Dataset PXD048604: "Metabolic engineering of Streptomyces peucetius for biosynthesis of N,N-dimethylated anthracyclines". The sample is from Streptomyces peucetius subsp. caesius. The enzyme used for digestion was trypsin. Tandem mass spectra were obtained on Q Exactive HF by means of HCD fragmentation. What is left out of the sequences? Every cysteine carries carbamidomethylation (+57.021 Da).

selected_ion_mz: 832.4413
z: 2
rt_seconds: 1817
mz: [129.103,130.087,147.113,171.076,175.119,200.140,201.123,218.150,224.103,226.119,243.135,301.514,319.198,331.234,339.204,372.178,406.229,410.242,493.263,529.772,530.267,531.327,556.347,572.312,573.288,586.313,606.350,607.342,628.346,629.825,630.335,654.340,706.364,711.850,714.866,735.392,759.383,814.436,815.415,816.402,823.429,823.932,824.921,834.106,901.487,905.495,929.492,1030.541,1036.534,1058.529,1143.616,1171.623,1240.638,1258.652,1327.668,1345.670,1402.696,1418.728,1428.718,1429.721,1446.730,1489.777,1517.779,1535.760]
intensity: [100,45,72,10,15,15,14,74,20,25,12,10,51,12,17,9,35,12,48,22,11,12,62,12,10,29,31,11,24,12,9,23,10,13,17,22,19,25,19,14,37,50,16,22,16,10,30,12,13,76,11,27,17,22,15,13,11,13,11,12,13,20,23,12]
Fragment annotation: 147.11 y1; 218.15 y2; 319.20 y3; 406.23 y4; 493.26 y5; 606.35 y6; 735.39 y7; 905.50 y9; 1036.53 y10; 654.34 y12++; 711.85 y13++; 628.35 b5; 759.38 b6; 816.40 b7; 929.49 b8; 1058.53 b9; 529.77 b9++; 1171.62 b10; 586.31 b10++; 1258.65 b11; 629.83 b11++; 1345.67 b12; 1446.73 b13; 1517.78 b14; 129.10 y1-H2O; 130.09 y1-NH3; 200.14 y2-H2O; 201.12 y2-NH3; 339.20 b3-H2O; 1240.64 b11-H2O; 1327.67 b12-H2O; 1428.72 b13-H2O; 1429.72 b13-NH3; 714.87 b13-H2O++; 1030.54 a9; 1143.62 a10; 1418.73 a13; 1489.78 a14; 823.43 precursor-H2O++; 823.93 precursor-NH3++; 243.14 internal IE
Best match: LKDRDMGIELSSTAK, secure, 99%
Mods: none | Molecular formula: C69H122N20O25S | Precursor error: +4.2 ppm | Share of listed intensity explained: 75% | Bond coverage: 12 of 14 | Taxon: Streptomyces peucetius